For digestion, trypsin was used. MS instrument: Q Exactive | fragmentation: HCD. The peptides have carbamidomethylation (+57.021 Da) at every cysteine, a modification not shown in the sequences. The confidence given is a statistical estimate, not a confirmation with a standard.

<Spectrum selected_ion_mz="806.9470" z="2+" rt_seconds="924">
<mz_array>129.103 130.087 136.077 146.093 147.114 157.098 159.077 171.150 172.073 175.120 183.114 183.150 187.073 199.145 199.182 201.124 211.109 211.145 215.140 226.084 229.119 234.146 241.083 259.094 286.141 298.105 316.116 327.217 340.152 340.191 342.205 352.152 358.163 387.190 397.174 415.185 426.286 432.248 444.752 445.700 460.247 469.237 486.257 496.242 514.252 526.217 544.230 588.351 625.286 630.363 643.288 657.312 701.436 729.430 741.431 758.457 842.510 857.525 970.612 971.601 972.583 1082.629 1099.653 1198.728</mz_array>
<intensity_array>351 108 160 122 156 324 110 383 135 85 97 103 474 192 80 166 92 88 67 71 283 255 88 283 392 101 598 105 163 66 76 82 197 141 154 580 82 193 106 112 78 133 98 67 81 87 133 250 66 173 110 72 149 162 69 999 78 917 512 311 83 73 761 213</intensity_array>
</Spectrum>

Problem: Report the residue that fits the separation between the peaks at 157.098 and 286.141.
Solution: The gap amounts to 129.043; the matching residue is glutamate (E) at residue mass 129.043.

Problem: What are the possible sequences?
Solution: VGEEVEIVGIRPTSK
Confidence: 99%

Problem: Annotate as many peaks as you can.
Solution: 129.10: a(2), 130.09: y(1)-17, 147.11: y(1), 157.10: b(2), 159.08: internal GE-28, 187.07: internal GE, 201.12: internal EV-28, 211.11: internal EV-18, 229.12: internal EV, 234.15: y(2), 241.08: internal EE-18, 259.09: internal EE, 286.14: b(3), 298.11: internal GEE-18, 316.12: internal GEE, 327.22: internal GIR, 340.15: internal EEV-18, 342.21: internal VEI, 358.16: internal EEV, 387.19: a(4), 397.17: b(4)-18, 415.19: b(4), 426.29: internal VGIR, 432.25: y(4), 486.26: a(5), 496.24: b(5)-18, 514.25: b(5), 588.35: y(5), 625.29: b(6)-18, 701.44: y(6), 741.43: y(7)-17, 758.46: y(7), 857.53: y(8), 970.61: y(9), 1082.63: y(10)-17, 1099.65: y(10), 1198.73: y(11)

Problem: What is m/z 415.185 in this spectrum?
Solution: That's b(4) at m/z 415.185, in other words the first 4 residues (VGEE), charge 1+.

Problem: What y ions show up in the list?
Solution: y1, y2, y4, y5, y6, y7, y8, y9, y10 and y11.

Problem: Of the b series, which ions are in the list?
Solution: b2, b3, b4 and b5.